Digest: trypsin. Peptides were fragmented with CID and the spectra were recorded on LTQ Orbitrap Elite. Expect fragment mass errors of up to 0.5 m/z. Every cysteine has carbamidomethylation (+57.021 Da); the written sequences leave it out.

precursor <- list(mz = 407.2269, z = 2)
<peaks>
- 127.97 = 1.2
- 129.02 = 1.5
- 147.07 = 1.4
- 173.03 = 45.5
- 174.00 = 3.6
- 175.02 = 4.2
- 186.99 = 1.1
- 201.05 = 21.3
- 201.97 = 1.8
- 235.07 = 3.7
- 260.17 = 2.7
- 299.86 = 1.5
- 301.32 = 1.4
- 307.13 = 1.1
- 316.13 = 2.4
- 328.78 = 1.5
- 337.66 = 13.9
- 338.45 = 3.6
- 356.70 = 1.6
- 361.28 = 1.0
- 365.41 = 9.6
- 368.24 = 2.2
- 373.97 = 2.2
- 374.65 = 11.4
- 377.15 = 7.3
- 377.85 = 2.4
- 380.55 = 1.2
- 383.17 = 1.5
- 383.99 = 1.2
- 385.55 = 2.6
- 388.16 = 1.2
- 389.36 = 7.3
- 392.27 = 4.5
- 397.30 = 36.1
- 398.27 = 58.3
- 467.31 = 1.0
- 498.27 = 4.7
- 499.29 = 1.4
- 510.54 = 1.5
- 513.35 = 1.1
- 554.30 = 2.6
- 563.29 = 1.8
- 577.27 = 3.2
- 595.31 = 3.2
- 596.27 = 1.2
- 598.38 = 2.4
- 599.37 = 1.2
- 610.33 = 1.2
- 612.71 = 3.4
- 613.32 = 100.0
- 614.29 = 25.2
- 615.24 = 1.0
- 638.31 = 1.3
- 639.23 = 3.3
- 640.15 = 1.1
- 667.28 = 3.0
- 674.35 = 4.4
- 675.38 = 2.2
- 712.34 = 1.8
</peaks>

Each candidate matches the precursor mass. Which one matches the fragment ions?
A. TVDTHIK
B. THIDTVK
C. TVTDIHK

Answer: A

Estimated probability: 99%
Peak assignments: y5+ 613.32, p-H2O++ 398.27, a2+ 173.03, y3+ 397.30, y5+ iso1 614.29, b2+ 201.05, y4+ 498.27, y5-H2O+ 595.31, b6+ 667.28, y2+ 260.17, b5+ 554.30, b3+ 316.13, y4+ iso1 499.29